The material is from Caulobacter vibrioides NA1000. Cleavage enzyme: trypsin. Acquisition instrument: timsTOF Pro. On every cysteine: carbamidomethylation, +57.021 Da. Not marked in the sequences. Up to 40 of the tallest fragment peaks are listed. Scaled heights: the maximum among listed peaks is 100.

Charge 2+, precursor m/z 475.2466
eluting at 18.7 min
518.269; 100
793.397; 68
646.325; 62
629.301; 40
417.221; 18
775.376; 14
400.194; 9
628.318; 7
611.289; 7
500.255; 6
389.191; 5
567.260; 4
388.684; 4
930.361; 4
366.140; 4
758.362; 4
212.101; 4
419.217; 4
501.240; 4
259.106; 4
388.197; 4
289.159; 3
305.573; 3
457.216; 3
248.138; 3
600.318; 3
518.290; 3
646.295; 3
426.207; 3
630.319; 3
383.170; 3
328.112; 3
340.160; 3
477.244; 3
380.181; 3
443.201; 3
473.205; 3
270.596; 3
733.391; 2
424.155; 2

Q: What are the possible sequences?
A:
- GVFQTQNR: 0.99

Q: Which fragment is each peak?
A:
- 289.16: y2
- 417.22: y3
- 518.27: y4
- 646.33: y5
- 793.40: y6
- 775.38: b7
- 400.19: y3-NH3
- 500.26: y4-H2O
- 501.24: y4-NH3
- 628.32: y5-H2O
- 629.30: y5-NH3
- 388.20: y6-H2O++